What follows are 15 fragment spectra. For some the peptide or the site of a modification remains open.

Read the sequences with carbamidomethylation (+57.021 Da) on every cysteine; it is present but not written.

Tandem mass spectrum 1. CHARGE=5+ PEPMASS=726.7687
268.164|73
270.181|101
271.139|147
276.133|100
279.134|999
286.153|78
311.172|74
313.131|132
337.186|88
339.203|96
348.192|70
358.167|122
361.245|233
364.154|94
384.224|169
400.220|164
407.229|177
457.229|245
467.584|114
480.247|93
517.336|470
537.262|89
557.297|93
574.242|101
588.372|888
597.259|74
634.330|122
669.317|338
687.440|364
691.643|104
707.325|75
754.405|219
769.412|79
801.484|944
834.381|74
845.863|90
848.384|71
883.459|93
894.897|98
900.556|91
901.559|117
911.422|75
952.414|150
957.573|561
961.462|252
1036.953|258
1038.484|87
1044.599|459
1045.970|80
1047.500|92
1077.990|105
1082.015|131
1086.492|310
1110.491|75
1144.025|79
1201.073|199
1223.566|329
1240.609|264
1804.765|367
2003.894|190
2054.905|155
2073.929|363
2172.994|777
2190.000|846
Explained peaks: y8 at 801.484, y6 at 588.372, b21 at 2190.000, b21-NH3 at 2172.994, y10 at 957.573, y5 at 517.336, y11 at 1044.599, y7 at 687.440, b20-NH3 at 2073.929, b21-H2O++ at 1086.492, b20-H2O++ at 1036.953, y3 at 361.245, b19 at 2003.894, b4 at 384.224, int. GVN at 271.139, b3 at 270.181, y9 at 900.556, b30+++ at 1038.484, b20++ at 1045.970, b22++ at 1144.025, int. WV at 286.153, int. VNP at 311.172
Peptide candidates:
1. LGVNPTSCHGWVLGEHGDSSVPIWSGVNVAGVTLK - probable, 90%

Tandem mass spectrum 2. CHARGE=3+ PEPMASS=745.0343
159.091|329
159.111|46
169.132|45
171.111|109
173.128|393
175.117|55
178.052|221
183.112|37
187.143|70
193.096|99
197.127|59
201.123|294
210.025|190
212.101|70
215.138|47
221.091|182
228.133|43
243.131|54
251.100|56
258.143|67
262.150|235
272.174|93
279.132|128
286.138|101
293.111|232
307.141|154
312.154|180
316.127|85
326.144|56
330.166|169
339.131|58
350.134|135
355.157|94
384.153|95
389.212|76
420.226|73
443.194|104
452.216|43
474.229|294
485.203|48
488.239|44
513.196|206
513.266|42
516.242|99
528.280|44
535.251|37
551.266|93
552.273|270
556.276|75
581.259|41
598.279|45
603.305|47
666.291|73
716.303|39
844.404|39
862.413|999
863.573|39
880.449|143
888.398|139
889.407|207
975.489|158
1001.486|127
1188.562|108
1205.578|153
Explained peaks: a2 at 173.128, immonium W at 159.091, b2 at 201.123, y4 at 552.273, b3-H2O at 312.154, b3 at 330.166, y11 at 1205.578, y8 at 880.449, y11-NH3 at 1188.562, int. IGD at 286.138, b4 at 516.242, y3 at 389.212, y2-NH3 at 258.143, int. NPN at 326.144, y11++ at 603.305, y4-NH3 at 535.251, b2-H2O at 183.112
Peptide candidates:
1. SLEWIGDINPNNGGTIYNQK - probable, 90%

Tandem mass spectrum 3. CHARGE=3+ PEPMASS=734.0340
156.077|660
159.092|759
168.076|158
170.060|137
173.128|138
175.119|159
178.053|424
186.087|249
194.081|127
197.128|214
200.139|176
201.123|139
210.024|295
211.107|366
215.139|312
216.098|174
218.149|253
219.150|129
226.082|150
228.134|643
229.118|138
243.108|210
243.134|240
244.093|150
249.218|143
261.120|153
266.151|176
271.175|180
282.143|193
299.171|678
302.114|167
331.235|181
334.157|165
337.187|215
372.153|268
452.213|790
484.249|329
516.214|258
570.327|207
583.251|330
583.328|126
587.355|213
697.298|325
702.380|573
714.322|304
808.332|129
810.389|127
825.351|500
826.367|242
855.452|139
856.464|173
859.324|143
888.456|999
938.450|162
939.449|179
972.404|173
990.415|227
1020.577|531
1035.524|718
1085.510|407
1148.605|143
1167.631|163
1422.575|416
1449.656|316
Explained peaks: y7 at 888.456, int. PPAAD at 452.213, immonium W at 159.092, y8 at 1035.524, b2 at 228.134, y6 at 702.380, b2-NH3 at 211.107, int. PPAADM at 583.251, int. DQQ at 372.153, y2 at 218.149, int. PPAA at 337.187, y5 at 587.355, y5-NH3 at 570.327, y3 at 331.235, a2 at 200.139, int. PPA at 266.151, y16++ at 938.450, y9 at 1148.605, y2-NH3 at 201.123, b8 at 810.389
Peptide candidates:
1. VQPPAADMNQLFWDQQLAK - confident, 99%

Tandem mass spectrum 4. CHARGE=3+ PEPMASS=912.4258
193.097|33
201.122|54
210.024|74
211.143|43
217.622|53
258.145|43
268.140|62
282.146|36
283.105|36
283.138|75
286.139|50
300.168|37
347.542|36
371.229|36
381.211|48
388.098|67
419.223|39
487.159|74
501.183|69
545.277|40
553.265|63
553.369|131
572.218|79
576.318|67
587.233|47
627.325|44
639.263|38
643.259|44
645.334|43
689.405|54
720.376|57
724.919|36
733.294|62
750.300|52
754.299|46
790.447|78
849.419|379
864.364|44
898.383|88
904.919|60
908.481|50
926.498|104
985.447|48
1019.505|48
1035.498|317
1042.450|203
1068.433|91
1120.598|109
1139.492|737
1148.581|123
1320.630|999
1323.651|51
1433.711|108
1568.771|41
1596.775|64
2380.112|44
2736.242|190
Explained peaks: b12 at 1320.630, y11 at 1139.492, b8 at 849.419, b9 at 1035.498, y10 at 1042.450, b10 at 1148.581, b13 at 1433.711, y8 at 898.383, int. PGQ at 283.138, b14 at 1596.775, y4 at 553.265, b2 at 268.140, b7 at 720.376, int. IGD at 286.139, y2-H2O at 258.145, a14 at 1568.771, int. WI at 300.168
Peptide candidates:
1. [-17.0265]-QRPGQGLEWIGDIYPGSGSSNYNEK - probable, 90%

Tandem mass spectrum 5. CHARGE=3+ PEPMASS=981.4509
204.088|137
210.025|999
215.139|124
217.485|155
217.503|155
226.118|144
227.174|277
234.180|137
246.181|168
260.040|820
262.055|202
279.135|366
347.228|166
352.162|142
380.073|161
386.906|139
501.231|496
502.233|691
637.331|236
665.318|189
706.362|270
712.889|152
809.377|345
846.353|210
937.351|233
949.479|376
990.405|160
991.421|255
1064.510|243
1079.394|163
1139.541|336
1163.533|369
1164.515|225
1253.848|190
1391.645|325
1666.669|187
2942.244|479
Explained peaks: y8 at 949.479, b12 at 1163.533, b8 at 809.377, b14 at 1391.645, b2 at 227.174, y6 at 706.362, y9 at 1064.510, a6 at 637.331, b6 at 665.318, y2 at 246.181, y3 at 347.228, int. PAG at 226.118
Peptide candidates:
1. ILEGDHGSPAGEIDDEDKDKDETETVK - probable, 90%

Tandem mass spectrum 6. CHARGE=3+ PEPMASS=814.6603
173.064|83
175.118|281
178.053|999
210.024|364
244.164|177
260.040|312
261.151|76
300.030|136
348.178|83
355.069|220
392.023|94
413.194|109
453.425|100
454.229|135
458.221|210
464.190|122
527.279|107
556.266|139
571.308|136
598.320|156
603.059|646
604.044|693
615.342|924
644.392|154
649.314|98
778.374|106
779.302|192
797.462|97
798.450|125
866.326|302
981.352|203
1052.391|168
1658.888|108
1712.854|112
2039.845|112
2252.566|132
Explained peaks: y7 at 866.326, y1 at 175.118, y8 at 981.352, y6 at 779.302, y9 at 1052.391, y3 at 464.190
Peptide candidates:
1. SPTPSTTSSPCASEADSGEEECR - probable, 90%

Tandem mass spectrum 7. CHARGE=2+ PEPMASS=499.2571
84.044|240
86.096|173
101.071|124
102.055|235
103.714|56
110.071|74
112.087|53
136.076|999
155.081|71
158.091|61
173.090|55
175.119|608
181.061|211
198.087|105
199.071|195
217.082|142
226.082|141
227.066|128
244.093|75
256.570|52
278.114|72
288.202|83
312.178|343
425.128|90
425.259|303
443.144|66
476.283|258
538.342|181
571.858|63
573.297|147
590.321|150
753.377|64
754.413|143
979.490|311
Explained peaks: y1 at 175.119, y2 at 312.178, y3 at 425.259, immonium E-H2O at 84.044, immonium E at 102.055, y4 at 538.342, immonium L/I at 86.096, y6 at 754.413, b2-H2O at 226.082, b2-NH3 at 227.066, a1 at 101.071, b2 at 244.093, immonium H at 110.071, b4-NH3 at 443.144, y1-NH3 at 158.091, immonium R-NH3 at 112.087
Peptide candidates:
1. QDSELLHR - confident, 99%

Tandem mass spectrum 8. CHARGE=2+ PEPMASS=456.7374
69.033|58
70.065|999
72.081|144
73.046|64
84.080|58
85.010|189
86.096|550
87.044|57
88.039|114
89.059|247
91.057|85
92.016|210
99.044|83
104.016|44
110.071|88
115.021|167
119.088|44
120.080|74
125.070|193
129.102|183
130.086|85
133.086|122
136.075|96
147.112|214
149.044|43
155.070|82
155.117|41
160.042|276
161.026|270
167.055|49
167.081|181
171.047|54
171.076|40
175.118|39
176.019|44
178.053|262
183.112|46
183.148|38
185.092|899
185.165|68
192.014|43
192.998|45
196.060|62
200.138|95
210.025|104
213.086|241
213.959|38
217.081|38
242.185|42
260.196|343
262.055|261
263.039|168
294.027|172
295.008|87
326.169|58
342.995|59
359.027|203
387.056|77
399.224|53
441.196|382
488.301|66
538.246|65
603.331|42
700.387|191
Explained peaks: immonium P at 70.065, a2 at 185.092, immonium L/I at 86.096, int. PDLD at 441.196, y2 at 260.196, b2 at 213.086, y1 at 147.112, y6 at 700.387, y1-H2O at 129.102, a1 at 88.039, y1-NH3 at 130.086, y4 at 488.301, b5 at 538.246, immonium K-NH3 at 84.080, int. PDL at 326.169, y7++ at 399.224, y2-H2O at 242.185, y5 at 603.331
Peptide candidates:
1. DPPDLDIK - confident, 99%

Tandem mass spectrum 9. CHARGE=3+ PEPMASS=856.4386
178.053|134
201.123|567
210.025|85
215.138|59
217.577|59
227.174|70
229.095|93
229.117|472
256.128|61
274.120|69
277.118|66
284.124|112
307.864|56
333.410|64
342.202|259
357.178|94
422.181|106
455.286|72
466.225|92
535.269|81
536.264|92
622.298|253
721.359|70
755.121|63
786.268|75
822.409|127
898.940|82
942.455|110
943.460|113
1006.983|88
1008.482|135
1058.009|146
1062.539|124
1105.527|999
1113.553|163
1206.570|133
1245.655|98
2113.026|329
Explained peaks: a2 at 201.123, b2 at 229.117, y18 at 2113.026, b3 at 342.202, y19++ at 1113.553, y17++ at 1008.482, b4 at 455.286
Peptide candidates:
1. DLIIPEEEHFDALYVINPTNPK - possible, 60%

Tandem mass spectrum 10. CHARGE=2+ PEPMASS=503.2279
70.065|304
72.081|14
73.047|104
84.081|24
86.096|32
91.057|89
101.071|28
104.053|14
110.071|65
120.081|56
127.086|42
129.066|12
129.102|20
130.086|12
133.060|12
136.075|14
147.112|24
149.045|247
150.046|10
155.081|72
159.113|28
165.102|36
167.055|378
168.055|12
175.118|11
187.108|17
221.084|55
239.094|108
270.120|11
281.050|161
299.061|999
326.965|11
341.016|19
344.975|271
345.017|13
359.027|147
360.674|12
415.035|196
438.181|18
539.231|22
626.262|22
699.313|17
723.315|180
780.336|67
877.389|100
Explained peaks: immonium P at 70.065, y6 at 723.315, y8 at 877.389, y7 at 780.336, a2 at 101.071, y1 at 147.112, immonium K-NH3 at 84.081, y5 at 626.262, y4 at 539.231, y1-H2O at 129.102, y3 at 438.181, immonium M at 104.053, y1-NH3 at 130.086, b2 at 129.066
Peptide candidates:
1. GAPGPSTCMK - confident, 99%

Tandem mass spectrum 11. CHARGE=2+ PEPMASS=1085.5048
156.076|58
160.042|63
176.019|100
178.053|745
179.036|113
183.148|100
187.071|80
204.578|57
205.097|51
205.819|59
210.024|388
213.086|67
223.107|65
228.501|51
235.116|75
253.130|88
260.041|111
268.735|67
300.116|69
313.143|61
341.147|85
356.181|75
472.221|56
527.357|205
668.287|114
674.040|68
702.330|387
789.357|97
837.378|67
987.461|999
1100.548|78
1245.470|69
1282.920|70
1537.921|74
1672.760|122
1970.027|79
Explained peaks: y9 at 987.461, y6 at 702.330, y16 at 1672.760, y7 at 789.357, b2 at 187.071, y10 at 1100.548
Peptide candidates:
1. GETPLPDSEGSIPTSPEAEEK - probable, 90%

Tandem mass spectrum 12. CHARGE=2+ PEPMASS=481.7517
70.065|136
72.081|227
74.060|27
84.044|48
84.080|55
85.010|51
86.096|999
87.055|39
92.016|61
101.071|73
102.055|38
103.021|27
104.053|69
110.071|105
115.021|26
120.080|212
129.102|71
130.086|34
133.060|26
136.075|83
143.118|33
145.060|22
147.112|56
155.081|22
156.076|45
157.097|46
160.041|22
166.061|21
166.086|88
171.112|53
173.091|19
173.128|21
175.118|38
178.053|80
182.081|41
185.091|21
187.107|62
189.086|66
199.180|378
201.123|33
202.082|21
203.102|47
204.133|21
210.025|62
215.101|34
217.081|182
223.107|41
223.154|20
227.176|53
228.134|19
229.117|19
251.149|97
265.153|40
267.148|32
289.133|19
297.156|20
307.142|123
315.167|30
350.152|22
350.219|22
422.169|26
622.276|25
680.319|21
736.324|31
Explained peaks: immonium L/I at 86.096, a2 at 199.180, y2 at 307.142, y1-H2O at 129.102, y1 at 147.112, immonium K-NH3 at 84.080, b2 at 227.176, immonium N at 87.055, y1-NH3 at 130.086, y6 at 736.324, int. LNS at 315.167, y3 at 422.169, y5 at 622.276, int. LNS-H2O at 297.156, y2-H2O at 289.133
Peptide candidates:
1. LLNSLDCK - confident, 98%

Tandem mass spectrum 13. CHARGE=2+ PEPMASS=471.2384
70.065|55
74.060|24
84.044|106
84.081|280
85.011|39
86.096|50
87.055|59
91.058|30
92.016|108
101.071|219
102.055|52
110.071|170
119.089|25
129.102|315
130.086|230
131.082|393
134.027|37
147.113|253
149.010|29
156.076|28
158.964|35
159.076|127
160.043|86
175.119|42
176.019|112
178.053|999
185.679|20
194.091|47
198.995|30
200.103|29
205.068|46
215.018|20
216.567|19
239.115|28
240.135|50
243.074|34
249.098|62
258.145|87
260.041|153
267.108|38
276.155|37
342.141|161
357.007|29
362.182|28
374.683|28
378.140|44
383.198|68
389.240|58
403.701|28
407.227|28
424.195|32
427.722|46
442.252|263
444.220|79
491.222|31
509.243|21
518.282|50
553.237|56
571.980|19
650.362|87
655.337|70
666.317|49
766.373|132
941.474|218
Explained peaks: a2 at 131.082, y1-H2O at 129.102, immonium K-NH3 at 84.081, y1 at 147.113, y1-NH3 at 130.086, immonium Q at 101.071, parent at 941.474, immonium H at 110.071, y6-NH3 at 766.373, b2 at 159.076, immonium E-H2O at 84.044, y2-H2O at 258.145, y5 at 655.337, y6-H2O++ at 383.198, y3 at 389.240, b5 at 553.237, immonium E at 102.055, immonium L/I at 86.096, y4 at 518.282, b6 at 666.317, y7++ at 427.722, y2 at 276.155, b4 at 424.195
Peptide candidates:
1. SAQHELEK - confident, 99%

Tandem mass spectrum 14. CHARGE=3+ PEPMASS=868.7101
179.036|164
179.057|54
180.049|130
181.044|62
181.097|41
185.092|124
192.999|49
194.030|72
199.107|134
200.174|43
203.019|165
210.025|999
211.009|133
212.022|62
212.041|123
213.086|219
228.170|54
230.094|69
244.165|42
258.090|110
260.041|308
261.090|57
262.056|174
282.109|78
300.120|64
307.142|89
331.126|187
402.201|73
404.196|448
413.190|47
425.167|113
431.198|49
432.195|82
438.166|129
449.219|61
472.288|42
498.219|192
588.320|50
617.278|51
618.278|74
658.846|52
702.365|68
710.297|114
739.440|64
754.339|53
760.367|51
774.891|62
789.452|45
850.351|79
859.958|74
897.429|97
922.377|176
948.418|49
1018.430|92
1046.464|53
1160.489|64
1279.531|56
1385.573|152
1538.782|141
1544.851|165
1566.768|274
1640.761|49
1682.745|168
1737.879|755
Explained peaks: y3 at 404.196, b5 at 498.219, b9 at 922.377, y16 at 1682.745, y13 at 1385.573, b2 at 199.107, b7 at 710.297, int. PDPD at 425.167, y8 at 897.429, y2 at 307.142, int. SPD-H2O at 282.109, int. TVNS at 402.201, int. SPD at 300.120, y8++ at 449.219, y7 at 760.367, y5 at 588.320, b2-H2O at 181.097
Peptide candidates:
1. TPSPDPDPDPTVNSDGDHGDLAPCK - probable, 90%

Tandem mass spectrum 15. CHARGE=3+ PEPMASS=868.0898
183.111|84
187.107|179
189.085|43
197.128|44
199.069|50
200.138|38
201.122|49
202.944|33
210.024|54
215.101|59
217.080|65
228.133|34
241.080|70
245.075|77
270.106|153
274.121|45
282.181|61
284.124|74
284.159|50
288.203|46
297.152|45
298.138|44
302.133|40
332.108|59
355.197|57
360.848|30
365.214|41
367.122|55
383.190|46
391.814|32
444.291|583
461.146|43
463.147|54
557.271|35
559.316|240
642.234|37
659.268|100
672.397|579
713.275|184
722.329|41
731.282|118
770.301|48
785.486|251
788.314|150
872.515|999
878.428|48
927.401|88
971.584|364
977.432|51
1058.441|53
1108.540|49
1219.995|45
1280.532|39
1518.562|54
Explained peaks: y8 at 872.515, y4 at 444.291, y6 at 672.397, y9 at 971.584, y7 at 785.486, y5 at 559.316, b7-H2O at 713.275, int. VS at 187.107, b7 at 731.282, int. PVMSED at 659.268, b9 at 927.401, int. SI-H2O at 183.111, int. ED at 245.075, b2-H2O at 241.080, int. SE at 217.080, int. SED at 332.108, int. MSED at 463.147, b10 at 1058.441, int. SE-H2O at 199.069, int. SI at 201.122, y2 at 288.203, int. QAP at 297.152, int. PV at 197.128, int. SE-CO at 189.085, int. SEDE at 461.146, b6-H2O at 642.234
Peptide candidates:
1. EEGSEQAPVMSEDELVSIIDGVLR - probable, 90%

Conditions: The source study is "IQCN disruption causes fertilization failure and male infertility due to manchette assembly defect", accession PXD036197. Organism: Mus musculus. The study examines how loss of the IQ-motif protein IQCN causes sperm head defects and fertilization failure. Calmodulin was immunoprecipitated from testes of wild-type and Iqcn knockout mice (two per group) and co-precipitated proteins were quantified label-free by LC-MS to find calmodulin-binding proteins altered by IQCN loss. Cleavage enzyme: trypsin. Which instrument? Q Exactive HF. Fragment peaks have been charge-reduced to 1+ wherever their charge could be determined.